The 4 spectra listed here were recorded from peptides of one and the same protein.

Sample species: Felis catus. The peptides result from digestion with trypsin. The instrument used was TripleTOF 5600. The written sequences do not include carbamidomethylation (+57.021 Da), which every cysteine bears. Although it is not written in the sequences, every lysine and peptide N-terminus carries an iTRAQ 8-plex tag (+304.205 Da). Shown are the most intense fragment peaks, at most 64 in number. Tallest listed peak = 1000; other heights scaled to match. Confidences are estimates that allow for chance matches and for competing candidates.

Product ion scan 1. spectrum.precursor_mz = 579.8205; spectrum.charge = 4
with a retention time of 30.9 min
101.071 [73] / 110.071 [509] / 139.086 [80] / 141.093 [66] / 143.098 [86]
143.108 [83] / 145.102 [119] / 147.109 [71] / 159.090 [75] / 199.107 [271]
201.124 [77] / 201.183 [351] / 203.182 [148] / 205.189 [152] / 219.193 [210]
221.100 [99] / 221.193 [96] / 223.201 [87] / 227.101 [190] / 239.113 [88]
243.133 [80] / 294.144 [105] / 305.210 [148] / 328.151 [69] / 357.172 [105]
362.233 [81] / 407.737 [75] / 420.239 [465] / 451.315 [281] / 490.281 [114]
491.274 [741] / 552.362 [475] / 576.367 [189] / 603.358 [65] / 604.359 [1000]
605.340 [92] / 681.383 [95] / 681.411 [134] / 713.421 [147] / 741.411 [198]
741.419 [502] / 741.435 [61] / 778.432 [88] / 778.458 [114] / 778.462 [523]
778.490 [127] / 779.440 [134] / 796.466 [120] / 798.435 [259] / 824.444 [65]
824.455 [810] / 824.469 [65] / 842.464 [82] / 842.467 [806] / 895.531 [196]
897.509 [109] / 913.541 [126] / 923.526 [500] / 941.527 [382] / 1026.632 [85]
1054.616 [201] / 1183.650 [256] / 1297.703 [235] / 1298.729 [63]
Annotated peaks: 451.315: y1 | 552.362: y2 | 681.411: y3 | 778.462: y4 | 420.239: b1 | 491.274: b2 | 604.359: b3 | 741.419: b4 | 842.467: b5 | 941.527: b6 | 1054.616: b7 | 1183.650: b8 | 1297.703: b9 | 779.440: y11-H2O(2+) | 824.455: b5-H2O | 923.526: b6-H2O | 576.367: a3 | 713.421: a4 | 913.541: a6 | 199.107: internal PE-CO | 201.124: internal TV | 227.101: internal PE | 239.113: internal HT | 243.133: internal IE | 328.151: internal PET | 101.071: imm. Q | 110.071: imm. H | 305.210: cleaved tag
Best match: DAIHTVIENLQPETK, 90%

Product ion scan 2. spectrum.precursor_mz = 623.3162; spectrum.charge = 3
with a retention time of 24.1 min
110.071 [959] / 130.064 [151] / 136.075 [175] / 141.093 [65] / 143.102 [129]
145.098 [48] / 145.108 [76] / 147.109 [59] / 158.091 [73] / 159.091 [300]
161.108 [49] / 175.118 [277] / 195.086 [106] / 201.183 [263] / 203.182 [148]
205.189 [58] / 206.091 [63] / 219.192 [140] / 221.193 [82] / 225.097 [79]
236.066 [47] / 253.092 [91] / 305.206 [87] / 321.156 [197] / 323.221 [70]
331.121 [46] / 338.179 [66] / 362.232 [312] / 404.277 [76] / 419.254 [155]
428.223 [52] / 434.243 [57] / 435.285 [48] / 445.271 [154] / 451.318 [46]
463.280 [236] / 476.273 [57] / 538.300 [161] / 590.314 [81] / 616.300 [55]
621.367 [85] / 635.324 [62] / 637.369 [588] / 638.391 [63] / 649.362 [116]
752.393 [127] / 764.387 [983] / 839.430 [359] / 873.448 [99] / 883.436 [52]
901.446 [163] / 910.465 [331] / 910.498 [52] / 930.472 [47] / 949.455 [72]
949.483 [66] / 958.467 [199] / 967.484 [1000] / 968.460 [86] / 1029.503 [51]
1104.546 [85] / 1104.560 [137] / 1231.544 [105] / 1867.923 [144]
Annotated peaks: 175.118: y1 | 338.179: y2 | 538.300: y4 | 637.369: y5 | 752.393: y6 | 839.430: y7 | 910.465: y8 | 967.484: y9 | 1104.546: y10 | 362.232: b1 | 463.280: b2 | 649.362: b3 | 764.387: b4 | 901.446: b5 | 958.467: b6 | 1029.503: b7 | 1231.544: b9 | 158.091: y1-NH3 | 321.156: y2-NH3 | 434.243: y3-NH3 | 949.483: y9-H2O | 445.271: b2-H2O | 883.436: b5-H2O | 435.285: a2 | 621.367: a3 | 873.448: a5 | 930.472: a6 | 1867.923: precursor | 195.086: internal HG | 225.097: internal DH-CO | 253.092: internal DH | 110.071: imm. H | 136.075: imm. Y | 159.091: imm. W
Best match: GTWDHGASDVSLYR, 99%

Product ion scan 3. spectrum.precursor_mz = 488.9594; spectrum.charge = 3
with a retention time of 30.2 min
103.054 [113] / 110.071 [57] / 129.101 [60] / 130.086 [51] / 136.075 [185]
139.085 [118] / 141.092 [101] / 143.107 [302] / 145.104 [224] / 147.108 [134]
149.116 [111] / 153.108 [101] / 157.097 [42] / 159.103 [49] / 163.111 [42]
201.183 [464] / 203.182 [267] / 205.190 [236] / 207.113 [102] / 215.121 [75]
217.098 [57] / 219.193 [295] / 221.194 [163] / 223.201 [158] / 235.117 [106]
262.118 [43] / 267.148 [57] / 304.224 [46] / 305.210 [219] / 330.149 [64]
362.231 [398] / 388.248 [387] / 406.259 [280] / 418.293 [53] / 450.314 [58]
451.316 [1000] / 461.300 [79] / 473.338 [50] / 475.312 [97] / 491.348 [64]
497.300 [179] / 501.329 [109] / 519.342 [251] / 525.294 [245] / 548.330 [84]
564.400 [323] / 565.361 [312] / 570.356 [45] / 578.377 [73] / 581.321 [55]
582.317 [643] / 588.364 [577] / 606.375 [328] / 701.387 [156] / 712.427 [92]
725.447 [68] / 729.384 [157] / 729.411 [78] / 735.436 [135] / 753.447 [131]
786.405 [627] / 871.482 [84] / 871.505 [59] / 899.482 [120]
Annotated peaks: 451.316: y1 | 565.361: y2 | 712.427: y3 | 406.259: b1 | 519.342: b2 | 606.375: b3 | 753.447: b4 | 548.330: y2-NH3 | 501.329: b2-H2O | 588.364: b3-H2O | 735.436: b4-H2O | 491.348: a2 | 578.377: a3 | 725.447: a4 | 305.210: cleaved tag
Best match: TLSFFNK, 99%

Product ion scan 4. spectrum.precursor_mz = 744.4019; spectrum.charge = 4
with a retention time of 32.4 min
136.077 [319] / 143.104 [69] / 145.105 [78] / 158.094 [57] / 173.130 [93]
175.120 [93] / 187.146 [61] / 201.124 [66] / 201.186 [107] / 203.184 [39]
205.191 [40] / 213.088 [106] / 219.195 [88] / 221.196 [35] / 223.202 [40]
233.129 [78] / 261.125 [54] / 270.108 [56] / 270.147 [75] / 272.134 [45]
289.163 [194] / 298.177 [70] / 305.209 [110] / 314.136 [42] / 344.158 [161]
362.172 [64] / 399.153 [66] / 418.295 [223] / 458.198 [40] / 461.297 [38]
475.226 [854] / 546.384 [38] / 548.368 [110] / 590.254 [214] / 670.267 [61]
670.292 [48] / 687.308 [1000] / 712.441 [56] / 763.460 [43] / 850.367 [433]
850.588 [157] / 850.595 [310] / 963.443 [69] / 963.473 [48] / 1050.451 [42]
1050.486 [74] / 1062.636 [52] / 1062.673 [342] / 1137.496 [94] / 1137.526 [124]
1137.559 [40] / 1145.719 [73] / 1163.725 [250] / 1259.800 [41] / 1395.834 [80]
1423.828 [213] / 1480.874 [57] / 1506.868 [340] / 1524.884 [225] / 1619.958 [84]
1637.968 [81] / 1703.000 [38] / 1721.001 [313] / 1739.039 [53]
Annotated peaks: 175.120: y1 | 289.163: y3 | 475.226: y5 | 590.254: y6 | 687.308: y7 | 344.158: y7(2+) | 850.367: y8 | 963.443: y9 | 1050.486: y10 | 1137.526: y11 | 418.295: b1 | 850.595: b2 | 1062.673: b4 | 1163.725: b5 | 1423.828: b7 | 1524.884: b8 | 1637.968: b9 | 1739.039: b10 | 158.094: y1-NH3 | 272.134: y3-NH3 | 458.198: y5-NH3 | 670.267: y7-NH3 | 1145.719: b5-H2O | 1506.868: b8-H2O | 1619.958: b9-H2O | 1721.001: b10-H2O | 173.130: internal TV-CO | 201.124: internal TV | 213.088: internal PD | 233.129: internal PY-CO | 261.125: internal PY | 270.108: internal PDG | 314.136: internal PDT | 362.172: internal TPY | 399.153: internal PDGE | 136.077: imm. Y
Best match: LKPDTPYTITVSSLYPDGEGGR, 99%

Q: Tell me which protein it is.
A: Collagen type XII alpha 1 chain (COL12A1, A0ABI7XGY5).